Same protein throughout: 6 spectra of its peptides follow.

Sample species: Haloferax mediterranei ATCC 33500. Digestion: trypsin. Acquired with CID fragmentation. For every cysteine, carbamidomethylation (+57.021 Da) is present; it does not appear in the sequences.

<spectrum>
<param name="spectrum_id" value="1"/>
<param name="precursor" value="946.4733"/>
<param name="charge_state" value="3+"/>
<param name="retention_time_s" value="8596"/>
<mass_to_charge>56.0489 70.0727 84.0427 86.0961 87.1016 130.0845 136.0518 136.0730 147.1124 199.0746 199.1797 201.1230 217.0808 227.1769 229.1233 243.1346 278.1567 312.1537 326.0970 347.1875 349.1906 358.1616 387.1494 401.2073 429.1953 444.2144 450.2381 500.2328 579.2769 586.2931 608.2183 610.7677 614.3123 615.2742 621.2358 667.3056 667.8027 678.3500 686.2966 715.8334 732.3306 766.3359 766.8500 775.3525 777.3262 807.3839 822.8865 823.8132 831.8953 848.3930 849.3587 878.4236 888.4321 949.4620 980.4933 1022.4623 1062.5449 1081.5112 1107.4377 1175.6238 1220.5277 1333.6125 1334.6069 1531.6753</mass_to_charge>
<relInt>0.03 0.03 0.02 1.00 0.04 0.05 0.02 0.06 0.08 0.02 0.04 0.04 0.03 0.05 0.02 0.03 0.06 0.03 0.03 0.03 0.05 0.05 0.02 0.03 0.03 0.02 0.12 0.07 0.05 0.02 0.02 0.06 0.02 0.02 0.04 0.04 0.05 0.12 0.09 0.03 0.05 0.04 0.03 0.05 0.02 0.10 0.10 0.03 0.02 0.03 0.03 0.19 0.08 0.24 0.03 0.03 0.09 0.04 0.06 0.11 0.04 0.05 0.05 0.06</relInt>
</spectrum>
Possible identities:
  IDEAADAYEELLESIILAAEVETAMK	0.99
Fragment annotation: [(84.0427, "imm(E-H2O)"), (86.0961, "imm(L/I)"), (130.0845, "y1-NH3"), (136.0730, "imm(Y)"), (147.1124, "y1"), (201.1230, "a2"), (217.0808, "internal ES"), (243.1346, "internal EL"), (278.1567, "y2"), (349.1906, "y3"), (358.1616, "b3"), (387.1494, "internal DEAA"), (429.1953, "b4"), (450.2381, "y4"), (500.2328, "b5"), (579.2769, "y5"), (678.3500, "y6"), (686.2966, "b7"), (807.3839, "y7"), (849.3587, "b8"), (878.4236, "y8"), (949.4620, "y9"), (1062.5449, "y10"), (1107.4377, "b10"), (1175.6238, "y11"), (1220.5277, "b11"), (1333.6125, "b12"), (1334.6069, "b12 M+1"), (1531.6753, "b14-H2O")]

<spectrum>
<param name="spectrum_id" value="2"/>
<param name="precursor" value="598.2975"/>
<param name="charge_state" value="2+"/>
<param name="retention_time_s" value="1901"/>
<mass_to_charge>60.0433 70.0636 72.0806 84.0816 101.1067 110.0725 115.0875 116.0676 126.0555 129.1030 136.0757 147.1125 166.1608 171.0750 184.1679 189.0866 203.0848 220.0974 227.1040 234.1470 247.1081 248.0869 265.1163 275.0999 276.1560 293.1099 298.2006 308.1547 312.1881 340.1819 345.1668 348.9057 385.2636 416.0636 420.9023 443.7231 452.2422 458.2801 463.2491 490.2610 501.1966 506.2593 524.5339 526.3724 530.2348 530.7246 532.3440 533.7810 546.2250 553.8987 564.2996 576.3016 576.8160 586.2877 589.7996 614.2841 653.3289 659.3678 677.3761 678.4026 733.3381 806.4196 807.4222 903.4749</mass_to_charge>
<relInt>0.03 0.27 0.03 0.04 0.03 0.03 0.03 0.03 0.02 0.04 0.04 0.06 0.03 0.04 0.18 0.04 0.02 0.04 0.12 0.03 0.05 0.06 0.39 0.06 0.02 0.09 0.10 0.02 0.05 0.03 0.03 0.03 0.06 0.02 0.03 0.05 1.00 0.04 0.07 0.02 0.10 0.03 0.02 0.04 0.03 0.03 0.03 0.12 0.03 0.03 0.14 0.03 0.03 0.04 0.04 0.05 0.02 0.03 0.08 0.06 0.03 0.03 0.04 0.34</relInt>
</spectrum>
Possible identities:
  EYPEITTQSK	0.99
Fragment annotation: [(60.0433, "imm(S)"), (70.0636, "imm(P)"), (84.0816, "imm(K-NH3)"), (101.1067, "imm(K)"), (129.1030, "y1-H2O"), (136.0757, "imm(Y)"), (147.1125, "y1"), (227.1040, "internal PE"), (234.1470, "y2"), (265.1163, "a2"), (275.0999, "b2-H2O"), (293.1099, "b2"), (443.7231, "y8-NH3++"), (452.2422, "y8++"), (463.2491, "y4"), (501.1966, "b4-H2O"), (533.7810, "y9++"), (564.2996, "y5"), (614.2841, "b5-H2O"), (659.3678, "y6-H2O"), (677.3761, "y6"), (733.3381, "b6"), (806.4196, "y7"), (903.4749, "y8")]

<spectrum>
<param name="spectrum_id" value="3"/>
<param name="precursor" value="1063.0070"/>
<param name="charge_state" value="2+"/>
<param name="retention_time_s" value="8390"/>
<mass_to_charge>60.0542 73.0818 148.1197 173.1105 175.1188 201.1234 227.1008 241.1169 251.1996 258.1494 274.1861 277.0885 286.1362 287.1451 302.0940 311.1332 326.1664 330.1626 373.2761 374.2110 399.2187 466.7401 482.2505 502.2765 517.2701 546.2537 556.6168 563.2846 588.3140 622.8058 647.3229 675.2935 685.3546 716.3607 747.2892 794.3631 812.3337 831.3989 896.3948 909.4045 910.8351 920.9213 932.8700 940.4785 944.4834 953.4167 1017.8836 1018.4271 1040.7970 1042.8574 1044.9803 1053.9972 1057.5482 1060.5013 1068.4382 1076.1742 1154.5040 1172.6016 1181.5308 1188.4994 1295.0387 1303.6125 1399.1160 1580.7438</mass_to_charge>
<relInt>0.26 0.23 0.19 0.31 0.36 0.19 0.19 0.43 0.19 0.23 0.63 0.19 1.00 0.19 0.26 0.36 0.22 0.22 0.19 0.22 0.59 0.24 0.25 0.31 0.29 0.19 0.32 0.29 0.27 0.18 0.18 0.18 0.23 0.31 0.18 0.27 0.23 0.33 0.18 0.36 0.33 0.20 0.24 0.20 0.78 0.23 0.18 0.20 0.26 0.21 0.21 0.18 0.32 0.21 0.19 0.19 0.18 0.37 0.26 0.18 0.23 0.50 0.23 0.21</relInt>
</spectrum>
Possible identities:
  DGLIM[+15.9949]EFMDILDQAQDVR	0.99
Fragment annotation: [(175.1188, "y1"), (258.1494, "a3"), (274.1861, "y2"), (286.1362, "b3"), (374.2110, "internal LIM[+15.9949]"), (399.2187, "b4"), (517.2701, "y4"), (546.2537, "b5"), (588.3140, "y5"), (675.2935, "b6"), (716.3607, "y6"), (831.3989, "y7"), (944.4834, "y8"), (953.4167, "b8"), (1053.9972, "parent-H2O++"), (1057.5482, "y9"), (1068.4382, "b9"), (1172.6016, "y10"), (1181.5308, "b10"), (1303.6125, "y11")]

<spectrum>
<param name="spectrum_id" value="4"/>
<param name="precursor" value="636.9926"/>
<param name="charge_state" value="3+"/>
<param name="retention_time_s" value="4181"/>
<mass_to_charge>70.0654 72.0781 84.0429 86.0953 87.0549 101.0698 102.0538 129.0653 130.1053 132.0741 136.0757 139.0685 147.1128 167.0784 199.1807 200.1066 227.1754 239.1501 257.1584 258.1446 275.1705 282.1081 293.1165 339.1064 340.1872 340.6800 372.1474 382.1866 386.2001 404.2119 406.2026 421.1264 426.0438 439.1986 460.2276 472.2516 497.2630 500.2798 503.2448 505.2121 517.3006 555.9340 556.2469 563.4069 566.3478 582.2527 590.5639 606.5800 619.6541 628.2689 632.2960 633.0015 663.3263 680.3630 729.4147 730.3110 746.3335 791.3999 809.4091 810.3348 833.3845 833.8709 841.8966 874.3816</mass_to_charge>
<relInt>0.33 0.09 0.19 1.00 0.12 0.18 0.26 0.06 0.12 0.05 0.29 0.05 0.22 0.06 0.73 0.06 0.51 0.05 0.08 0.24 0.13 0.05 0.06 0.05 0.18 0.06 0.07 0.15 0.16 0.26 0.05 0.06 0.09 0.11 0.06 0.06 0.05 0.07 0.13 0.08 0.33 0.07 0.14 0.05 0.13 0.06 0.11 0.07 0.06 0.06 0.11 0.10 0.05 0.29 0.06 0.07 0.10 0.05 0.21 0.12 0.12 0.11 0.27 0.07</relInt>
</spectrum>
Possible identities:
  LLPELYENQEYIEQK	0.99
Fragment annotation: [(70.0654, "imm(P)"), (84.0429, "imm(E-H2O)"), (86.0953, "imm(L/I)"), (87.0549, "imm(N)"), (101.0698, "imm(Q)"), (102.0538, "imm(E)"), (136.0757, "imm(Y)"), (147.1128, "y1"), (199.1807, "a2"), (227.1754, "b2"), (257.1584, "y2-H2O"), (258.1446, "y2-NH3"), (275.1705, "y2"), (340.1872, "internal LPE"), (340.6800, "y5++"), (372.1474, "internal ENQ"), (386.2001, "y3-H2O"), (404.2119, "y3"), (460.2276, "y7-H2O++"), (500.2798, "y4-NH3"), (503.2448, "internal PELY"), (517.3006, "y4"), (566.3478, "b5"), (663.3263, "y5-NH3"), (680.3630, "y5"), (729.4147, "b6"), (746.3335, "internal PELYEN"), (791.3999, "y6-H2O"), (809.4091, "y6"), (833.3845, "y13-NH3++"), (841.8966, "y13++")]

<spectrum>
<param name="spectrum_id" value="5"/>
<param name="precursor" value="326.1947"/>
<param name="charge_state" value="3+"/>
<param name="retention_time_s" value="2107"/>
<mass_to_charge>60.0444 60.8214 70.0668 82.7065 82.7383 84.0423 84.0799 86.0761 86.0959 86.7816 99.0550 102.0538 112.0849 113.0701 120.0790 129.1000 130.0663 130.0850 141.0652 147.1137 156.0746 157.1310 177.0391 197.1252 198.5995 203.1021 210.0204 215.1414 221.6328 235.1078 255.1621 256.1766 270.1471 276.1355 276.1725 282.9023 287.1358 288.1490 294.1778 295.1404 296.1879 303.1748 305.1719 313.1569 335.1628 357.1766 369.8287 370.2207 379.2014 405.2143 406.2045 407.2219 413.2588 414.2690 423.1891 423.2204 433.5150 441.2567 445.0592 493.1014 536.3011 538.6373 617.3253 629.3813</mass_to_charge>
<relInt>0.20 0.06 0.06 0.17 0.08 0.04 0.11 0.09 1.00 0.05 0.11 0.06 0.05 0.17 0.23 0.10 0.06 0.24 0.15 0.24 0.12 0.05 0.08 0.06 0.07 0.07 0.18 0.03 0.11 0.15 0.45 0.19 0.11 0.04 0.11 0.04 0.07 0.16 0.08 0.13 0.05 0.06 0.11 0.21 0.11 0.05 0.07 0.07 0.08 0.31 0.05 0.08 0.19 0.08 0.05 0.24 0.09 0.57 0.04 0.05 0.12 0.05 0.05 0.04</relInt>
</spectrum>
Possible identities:
  RVNALEFK	0.90
Fragment annotation: [(84.0799, "imm(K-NH3)"), (86.0959, "imm(L/I)"), (102.0538, "imm(E)"), (120.0790, "b2-NH3++"), (130.0850, "y1-NH3"), (147.1137, "y1"), (256.1766, "b2"), (276.1725, "y2-H2O"), (294.1778, "y2"), (370.2207, "b3"), (405.2143, "y3-H2O"), (406.2045, "y3-NH3"), (407.2219, "b7-NH3++"), (413.2588, "a4"), (423.2204, "y3"), (441.2567, "b4"), (536.3011, "y4")]

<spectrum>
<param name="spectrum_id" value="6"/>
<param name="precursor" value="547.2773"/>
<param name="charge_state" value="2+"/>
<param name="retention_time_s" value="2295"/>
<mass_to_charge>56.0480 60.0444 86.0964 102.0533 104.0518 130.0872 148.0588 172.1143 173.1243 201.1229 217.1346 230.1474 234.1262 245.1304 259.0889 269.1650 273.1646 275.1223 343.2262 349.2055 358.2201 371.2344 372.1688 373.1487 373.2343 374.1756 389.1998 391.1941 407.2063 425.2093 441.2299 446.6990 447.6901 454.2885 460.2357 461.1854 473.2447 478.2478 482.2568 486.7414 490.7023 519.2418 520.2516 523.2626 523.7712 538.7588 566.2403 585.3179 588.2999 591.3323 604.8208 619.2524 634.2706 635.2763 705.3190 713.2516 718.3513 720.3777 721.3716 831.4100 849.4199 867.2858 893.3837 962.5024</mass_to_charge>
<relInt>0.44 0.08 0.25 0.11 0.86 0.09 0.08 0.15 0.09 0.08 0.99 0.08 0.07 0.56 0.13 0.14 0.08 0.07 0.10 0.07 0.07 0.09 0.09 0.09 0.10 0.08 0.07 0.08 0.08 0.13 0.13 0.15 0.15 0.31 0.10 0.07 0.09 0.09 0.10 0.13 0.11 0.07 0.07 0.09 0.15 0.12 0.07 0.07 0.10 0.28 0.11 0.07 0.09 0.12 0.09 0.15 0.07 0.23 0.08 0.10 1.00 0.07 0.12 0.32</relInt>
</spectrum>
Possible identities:
  MLEEIETTK	0.99
Fragment annotation: [(86.0964, "imm(L/I)"), (102.0533, "imm(E)"), (104.0518, "imm(M)"), (130.0872, "y1-NH3"), (217.1346, "a2"), (230.1474, "y2-H2O"), (245.1304, "b2"), (259.0889, "internal EE"), (349.2055, "y3"), (374.1756, "b3"), (425.2093, "y7++"), (460.2357, "y4-H2O"), (473.2447, "y8-NH3++"), (478.2478, "y4"), (538.7588, "parent-NH3++"), (591.3323, "y5"), (720.3777, "y6"), (831.4100, "y7-H2O"), (849.4199, "y7"), (962.5024, "y8")]

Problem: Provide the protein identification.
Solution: A-type ATP synthase subunit D (atpD, I3R1D4).

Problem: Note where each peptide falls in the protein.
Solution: DGLIMEFMDILDQAQDVR (34-51), EYPEITTQSK (86-95), IDEAADAYEELLESIILAAEVETAMK (128-153), MLEEIETTK (155-163), RVNALEFK (165-172), LLPELYENQEYIEQK (173-187).

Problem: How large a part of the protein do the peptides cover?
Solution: The coverage comes to 86 of 228 residues, or 38%.